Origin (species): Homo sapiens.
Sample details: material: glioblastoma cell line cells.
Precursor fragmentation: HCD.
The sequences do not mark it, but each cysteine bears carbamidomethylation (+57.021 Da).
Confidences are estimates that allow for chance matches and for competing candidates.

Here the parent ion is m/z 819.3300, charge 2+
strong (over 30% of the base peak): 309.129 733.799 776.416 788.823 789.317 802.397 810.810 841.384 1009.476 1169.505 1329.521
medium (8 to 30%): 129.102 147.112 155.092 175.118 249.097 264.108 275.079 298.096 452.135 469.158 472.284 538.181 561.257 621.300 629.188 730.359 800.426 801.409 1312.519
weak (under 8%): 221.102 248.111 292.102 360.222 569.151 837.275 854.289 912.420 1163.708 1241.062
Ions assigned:
y1-H2O	129.102
y1	147.112
internal-CN	275.079
b2-NH3	292.102
internal-HC	298.096
b2	309.129
y3	360.222
b3-NH3	452.135
b3	469.158
y5	621.300
b4	629.188
y12^2	733.799
precursor-NH3^2	810.810
b7-NH3	837.275
y7	841.384
y8	912.420
y9	1009.476
y10	1169.505
y11	1329.521
Proposed sequence: (+43.01)-QHCCPAGYTCNVK
Confidence: 0.99
Formula: C65H100N22O22S3
Precursor mass error: -5.5 ppm
Cleavages seen: 9 of 12
Species: Homo sapiens
Measured neutral mass: 1636.645 Da